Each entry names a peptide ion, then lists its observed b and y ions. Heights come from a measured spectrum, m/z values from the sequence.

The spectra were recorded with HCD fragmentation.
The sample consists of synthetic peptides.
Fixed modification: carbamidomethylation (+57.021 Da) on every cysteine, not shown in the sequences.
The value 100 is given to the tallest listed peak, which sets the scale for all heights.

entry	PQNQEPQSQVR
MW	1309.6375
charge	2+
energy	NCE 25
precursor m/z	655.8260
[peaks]
175.119 | 11 = y1
226.119 | 60 = b2
274.187 | 6 = y2
340.162 | 18 = b3
357.698 | 1 = y6++
402.246 | 4 = y3
468.220 | 17 = b4
486.249 | 1 = y8++
489.278 | 8 = y4
543.270 | 4 = y9++
597.263 | 53 = b5
607.300 | 17 = y10++
617.337 | 3 = y5
694.315 | 1 = b6
714.389 | 100 = y6
822.374 | 4 = b7
843.432 | 26 = y7
909.406 | 1 = b8
971.490 | 12 = y8
1037.465 | 1 = b9
1085.533 | 54 = y9
1136.533 | 4 = b10
1213.592 | 2 = y10

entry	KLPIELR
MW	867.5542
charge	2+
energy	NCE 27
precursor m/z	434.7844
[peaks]
175.119 | 2 = y1
242.186 | 9 = b2
288.203 | 7 = y2
314.195 | 30 = y5++
370.737 | 2 = y6++
417.246 | 4 = y3
530.330 | 6 = y4
581.366 | 1 = b5
627.382 | 100 = y5
740.466 | 11 = y6

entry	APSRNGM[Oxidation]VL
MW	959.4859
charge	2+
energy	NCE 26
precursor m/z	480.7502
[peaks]
132.102 | 16 = y1
169.097 | 10 = b2
231.170 | 29 = y2
256.129 | 2 = b3
292.151 | 1 = b6++
365.669 | 92 = b7++
378.206 | 2 = y3
396.705 | 1 = y7++
412.230 | 6 = b4
415.203 | 77 = b8++
435.227 | 1 = y4
445.232 | 100 = y8++
526.273 | 4 = b5
549.270 | 1 = y5
583.295 | 6 = b6
705.371 | 4 = y6
730.330 | 82 = b7
792.403 | 39 = y7
829.398 | 36 = b8
889.456 | 11 = y8

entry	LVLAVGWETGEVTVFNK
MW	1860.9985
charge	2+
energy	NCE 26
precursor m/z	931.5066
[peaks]
147.113 | 5 = y1
213.160 | 30 = b2
261.156 | 15 = y2
326.244 | 33 = b3
397.281 | 80 = b4
408.224 | 43 = y3
496.349 | 34 = b5
507.293 | 13 = y4
553.371 | 14 = b6
608.340 | 21 = y5
707.409 | 9 = y6
733.370 | 9 = y13++
739.450 | 11 = b7
768.888 | 7 = y14++
825.430 | 20 = y15++
836.451 | 4 = y7
868.493 | 9 = b8
893.473 | 27 = y8
969.540 | 5 = b9
994.520 | 36 = y9
1123.563 | 42 = y10
1155.604 | 5 = b11
1254.673 | 6 = b12
1309.642 | 34 = y11
1366.664 | 100 = y12
1454.789 | 1 = b14
1465.732 | 27 = y13
1536.769 | 10 = y14
1649.853 | 4 = y15

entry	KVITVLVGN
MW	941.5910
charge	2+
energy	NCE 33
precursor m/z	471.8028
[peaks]
133.061 | 100 = y1
190.082 | 82 = y2
228.171 | 4 = b2
271.189 | 1 = b5++
289.151 | 17 = y3
327.731 | 1 = b6++
341.255 | 14 = b3
377.265 | 1 = b7++
402.235 | 7 = y4
442.302 | 5 = b4
501.303 | 1 = y5
541.371 | 23 = b5
602.351 | 1 = y6
654.455 | 28 = b6
753.523 | 9 = b7
810.545 | 3 = b8

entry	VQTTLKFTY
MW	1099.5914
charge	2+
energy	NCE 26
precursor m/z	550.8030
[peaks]
182.081 | 20 = y1
228.134 | 58 = b2
283.129 | 9 = y2
329.182 | 8 = b3
409.742 | 1 = b7++
430.197 | 2 = y3
460.266 | 3 = b8++
501.269 | 7 = y8++
543.314 | 3 = b5
558.292 | 10 = y4
671.376 | 8 = y5
772.424 | 18 = y6
818.477 | 6 = b7
873.472 | 100 = y7
919.525 | 14 = b8
1001.530 | 4 = y8

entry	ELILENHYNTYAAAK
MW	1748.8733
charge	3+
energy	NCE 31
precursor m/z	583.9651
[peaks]
147.113 | 15 = y1
218.150 | 17 = y2
243.134 | 32 = b2
262.147 | 1 = y5++
289.187 | 12 = y3
312.671 | 1 = y6++
356.218 | 5 = b3
360.224 | 11 = y4
519.754 | 21 = y9++
523.287 | 6 = y5
576.775 | 30 = y10++
624.335 | 4 = y6
641.297 | 41 = y11++
697.839 | 100 = y12++
738.378 | 14 = y7
754.381 | 37 = y13++
810.923 | 2 = y14++
901.441 | 19 = y8
1038.500 | 5 = y9
1152.543 | 3 = y10
1281.586 | 2 = y11

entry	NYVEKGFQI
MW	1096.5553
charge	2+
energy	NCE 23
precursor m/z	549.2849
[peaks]
132.102 | 10 = y1
260.160 | 5 = y2
278.114 | 51 = b2
377.182 | 23 = b3
410.732 | 2 = y7++
419.708 | 1 = b7++
464.250 | 1 = y4
483.738 | 14 = b8++
492.263 | 5 = y8++
506.225 | 3 = b4
592.345 | 6 = y5
691.341 | 1 = b6
721.388 | 44 = y6
820.456 | 100 = y7
838.409 | 9 = b7
966.468 | 12 = b8
983.520 | 3 = y8

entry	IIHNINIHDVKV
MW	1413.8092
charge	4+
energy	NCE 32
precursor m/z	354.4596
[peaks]
118.086 | 66 = y1
182.621 | 5 = b3++
246.181 | 100 = y2
299.171 | 21 = y5++
345.250 | 32 = y3
351.201 | 14 = y9+++
355.713 | 11 = y6++
364.234 | 26 = b3
396.888 | 45 = y10+++
412.735 | 9 = y7++
433.251 | 7 = b11+++
434.582 | 6 = y11+++
460.277 | 30 = y4
478.277 | 35 = b4
594.828 | 10 = y10++
597.336 | 59 = y5
705.404 | 25 = b6
710.420 | 10 = y6
824.462 | 27 = y7

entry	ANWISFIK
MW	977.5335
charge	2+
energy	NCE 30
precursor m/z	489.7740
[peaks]
147.113 | 24 = y1
186.087 | 39 = b2
260.197 | 21 = y2
372.167 | 13 = b3
397.234 | 5 = y6++
407.265 | 12 = y3
454.255 | 1 = y7++
494.297 | 100 = y4
607.381 | 74 = y5
793.461 | 87 = y6
907.504 | 6 = y7